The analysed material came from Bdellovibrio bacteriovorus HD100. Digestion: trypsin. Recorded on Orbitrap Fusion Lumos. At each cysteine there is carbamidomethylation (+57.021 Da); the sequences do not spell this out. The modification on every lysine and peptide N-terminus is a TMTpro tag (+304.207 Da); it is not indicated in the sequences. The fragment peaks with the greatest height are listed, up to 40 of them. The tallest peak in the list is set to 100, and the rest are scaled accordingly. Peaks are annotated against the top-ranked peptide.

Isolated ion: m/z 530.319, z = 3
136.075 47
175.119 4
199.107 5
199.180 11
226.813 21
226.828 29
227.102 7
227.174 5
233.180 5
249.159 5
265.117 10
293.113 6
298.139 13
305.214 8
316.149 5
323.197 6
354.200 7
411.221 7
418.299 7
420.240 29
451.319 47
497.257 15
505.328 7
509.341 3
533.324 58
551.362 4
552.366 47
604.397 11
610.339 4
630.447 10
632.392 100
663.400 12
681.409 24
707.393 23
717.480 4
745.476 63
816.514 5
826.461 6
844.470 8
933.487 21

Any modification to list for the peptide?
None to report.

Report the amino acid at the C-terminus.
K (lysine).

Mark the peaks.
b3 at 632.392, b4 at 745.476, b2 at 533.324, imm Y at 136.075, y2 at 552.366, y1 at 451.319, b1 at 420.240, y3 at 681.409, y3-H2O at 663.400, a3 at 604.397, internal YE-CO at 265.117, tag ion at 305.214, y4 at 844.470, a2 at 505.328, internal YE at 293.113, y4-H2O at 826.461, a4 at 717.480

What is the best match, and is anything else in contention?
- DLVLYETK - 99%